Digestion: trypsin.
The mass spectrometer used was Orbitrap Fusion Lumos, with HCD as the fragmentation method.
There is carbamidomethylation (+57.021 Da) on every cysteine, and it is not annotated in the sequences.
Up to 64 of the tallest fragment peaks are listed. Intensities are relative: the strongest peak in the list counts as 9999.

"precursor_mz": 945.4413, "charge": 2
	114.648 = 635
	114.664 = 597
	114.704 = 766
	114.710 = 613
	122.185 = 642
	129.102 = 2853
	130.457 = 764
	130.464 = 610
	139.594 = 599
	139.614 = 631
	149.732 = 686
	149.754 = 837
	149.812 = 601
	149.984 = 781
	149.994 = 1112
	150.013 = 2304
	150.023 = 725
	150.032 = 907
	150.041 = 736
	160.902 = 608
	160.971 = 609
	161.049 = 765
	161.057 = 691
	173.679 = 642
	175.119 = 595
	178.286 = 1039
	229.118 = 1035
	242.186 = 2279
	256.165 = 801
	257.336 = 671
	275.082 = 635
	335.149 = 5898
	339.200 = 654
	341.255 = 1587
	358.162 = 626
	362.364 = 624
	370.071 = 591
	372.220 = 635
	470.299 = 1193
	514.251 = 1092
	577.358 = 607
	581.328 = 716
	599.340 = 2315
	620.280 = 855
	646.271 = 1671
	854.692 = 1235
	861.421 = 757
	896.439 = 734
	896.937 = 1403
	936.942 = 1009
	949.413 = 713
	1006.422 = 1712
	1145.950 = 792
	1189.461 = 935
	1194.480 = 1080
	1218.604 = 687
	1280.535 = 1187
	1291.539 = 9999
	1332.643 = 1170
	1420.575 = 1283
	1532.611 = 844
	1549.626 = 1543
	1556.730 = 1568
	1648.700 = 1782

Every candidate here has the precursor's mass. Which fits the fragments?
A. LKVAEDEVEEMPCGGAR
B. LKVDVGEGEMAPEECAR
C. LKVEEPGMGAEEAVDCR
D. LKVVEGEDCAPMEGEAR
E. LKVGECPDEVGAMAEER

Best fit: C

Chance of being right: 99%
Peak identities: 175.119 y1, 335.149 y2, 620.280 y5, 949.413 y8, 1006.422 y9, 1194.480 y11, 1291.539 y12, 646.271 y12 2+, 1420.575 y13, 1549.626 y14, 1648.700 y15, 242.186 b2, 341.255 b3, 470.299 b4, 599.340 b5, 1532.611 y14-NH3, 581.328 b5-H2O, 229.118 int(VE), 358.162 int(VEE)